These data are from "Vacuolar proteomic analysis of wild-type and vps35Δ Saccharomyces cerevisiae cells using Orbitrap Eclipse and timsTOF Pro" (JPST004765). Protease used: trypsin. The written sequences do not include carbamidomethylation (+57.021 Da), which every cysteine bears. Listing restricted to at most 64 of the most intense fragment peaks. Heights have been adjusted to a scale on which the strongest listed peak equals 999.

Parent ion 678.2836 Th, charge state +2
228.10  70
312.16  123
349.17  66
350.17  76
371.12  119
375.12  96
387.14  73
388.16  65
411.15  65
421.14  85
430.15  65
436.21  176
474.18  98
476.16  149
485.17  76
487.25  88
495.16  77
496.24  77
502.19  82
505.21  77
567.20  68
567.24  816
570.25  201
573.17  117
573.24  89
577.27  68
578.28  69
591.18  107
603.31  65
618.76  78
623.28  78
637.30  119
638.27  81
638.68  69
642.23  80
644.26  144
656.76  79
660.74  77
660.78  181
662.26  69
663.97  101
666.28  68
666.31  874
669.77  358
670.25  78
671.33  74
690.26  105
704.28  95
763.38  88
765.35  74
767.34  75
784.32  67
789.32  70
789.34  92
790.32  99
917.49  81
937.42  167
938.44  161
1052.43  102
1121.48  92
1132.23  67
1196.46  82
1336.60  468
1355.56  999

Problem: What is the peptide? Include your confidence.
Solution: TDSDGDVVMSDSK
Confidence: high

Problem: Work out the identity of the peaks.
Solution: 349.17 is y3; 436.21 is y4; 567.24 is y5; 666.31 is y6; 765.35 is y7; 937.42 is y9; 1052.43 is y10; 570.25 is y11^2; 476.16 is b5; 591.18 is b6; 690.26 is b7; 789.32 is b8; 1121.48 is y11-18; 618.76 is y12-18^2; 573.17 is b6-18; 662.26 is a7; 669.77 is precursor-17^2; 1355.56 is precursor; 375.12 is internal DSDG; 387.14 is internal DGDV; 421.14 is internal MSDS

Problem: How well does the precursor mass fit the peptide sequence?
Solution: Computed m/z 678.2852, giving -2.4 ppm error.

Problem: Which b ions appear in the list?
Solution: b5, b6, b7 and b8.

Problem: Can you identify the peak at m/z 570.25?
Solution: The signal at m/z 570.25 corresponds to y11^2, namely the last 11 residues (SDGDVVMSDSK), charge 2+.